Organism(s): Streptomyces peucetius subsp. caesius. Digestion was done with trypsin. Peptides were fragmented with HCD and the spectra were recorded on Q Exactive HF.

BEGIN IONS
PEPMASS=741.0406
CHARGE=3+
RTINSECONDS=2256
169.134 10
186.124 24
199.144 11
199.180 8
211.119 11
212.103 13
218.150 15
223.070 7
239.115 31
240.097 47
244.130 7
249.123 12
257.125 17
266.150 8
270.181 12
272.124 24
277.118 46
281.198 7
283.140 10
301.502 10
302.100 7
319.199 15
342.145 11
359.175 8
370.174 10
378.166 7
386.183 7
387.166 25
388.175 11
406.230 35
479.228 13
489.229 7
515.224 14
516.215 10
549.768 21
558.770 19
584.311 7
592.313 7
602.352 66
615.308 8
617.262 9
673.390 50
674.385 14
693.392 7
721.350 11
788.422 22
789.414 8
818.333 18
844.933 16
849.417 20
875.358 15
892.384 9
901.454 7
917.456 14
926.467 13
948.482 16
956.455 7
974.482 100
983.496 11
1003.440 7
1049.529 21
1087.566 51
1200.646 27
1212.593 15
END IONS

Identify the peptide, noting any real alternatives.
QQFETSDGKLLGEDAPVSTAK
Chance of being right: 99%

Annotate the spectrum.
974.482,y10
602.352,y6
1087.566,y11
673.390,y7
240.097,b2-NH3
277.118,int(FE)
406.230,y4
239.115,b2-H2O
1200.646,y12
387.166,b3-NH3
186.124,int(GK)
788.422,y8
558.770,b10-H2O++
818.333,b7-H2O
257.125,b2
844.933,y17++
218.150,y2
875.358,b8-H2O
319.199,y3
515.224,b4-H2O
917.456,y9
479.228,y10-NH3++
249.123,int(FE-CO)
516.215,b4-NH3
617.262,b5-NH3
615.308,b11-H2O++
378.166,int(FET)
693.392,y14++
592.313,y12-NH3++
302.100,int(GED)
386.183,b3-H2O

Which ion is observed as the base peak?
Ion y10 is the peak at m/z 974.482: the last 10 residues (GEDAPVSTAK), charge 1+.